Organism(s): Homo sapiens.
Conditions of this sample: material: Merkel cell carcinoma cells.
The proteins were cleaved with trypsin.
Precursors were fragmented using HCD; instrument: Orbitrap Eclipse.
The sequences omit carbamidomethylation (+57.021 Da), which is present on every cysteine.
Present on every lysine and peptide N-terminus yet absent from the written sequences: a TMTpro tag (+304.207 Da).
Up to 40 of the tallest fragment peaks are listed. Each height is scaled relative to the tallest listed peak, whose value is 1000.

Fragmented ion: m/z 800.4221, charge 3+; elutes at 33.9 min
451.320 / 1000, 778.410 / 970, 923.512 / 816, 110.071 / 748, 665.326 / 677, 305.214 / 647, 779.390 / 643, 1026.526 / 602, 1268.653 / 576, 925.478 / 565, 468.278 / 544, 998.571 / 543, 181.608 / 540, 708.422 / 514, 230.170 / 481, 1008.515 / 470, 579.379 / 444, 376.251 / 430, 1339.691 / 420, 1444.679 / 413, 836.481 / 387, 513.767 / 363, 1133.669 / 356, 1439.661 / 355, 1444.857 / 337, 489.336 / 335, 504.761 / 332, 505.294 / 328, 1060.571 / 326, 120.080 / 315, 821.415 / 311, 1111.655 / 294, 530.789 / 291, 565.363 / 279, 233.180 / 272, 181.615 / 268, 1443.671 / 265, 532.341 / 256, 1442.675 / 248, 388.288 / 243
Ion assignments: [(451.320, "y1"), (778.410, "b4"), (923.512, "y5"), (110.071, "imm. H"), (665.326, "b3"), (305.214, "intact tag"), (1026.526, "b6"), (1268.653, "b8"), (925.478, "b5"), (708.422, "y3"), (1008.515, "b6-H2O"), (579.379, "y2"), (376.251, "b1"), (1339.691, "b9"), (836.481, "y4"), (505.294, "b2"), (1060.571, "y6"), (120.080, "imm. F"), (530.789, "y6^2")]
Peptide: AECLFTLEAHSQEQK (99%)
Mods: only the fixed ones
Calculated monoisotopic mass: 2398.2448 Da
Mass error: -0.1 ppm
Share of listed intensity explained: 58%
Cleavages seen: 13 of 14
Source protein: Regulator of G-protein signaling 3 (RGS3, P49796)
Species: Homo sapiens
Precursor neutral mass: 2398.244 Da
Order not shown by the fragments: L7-E8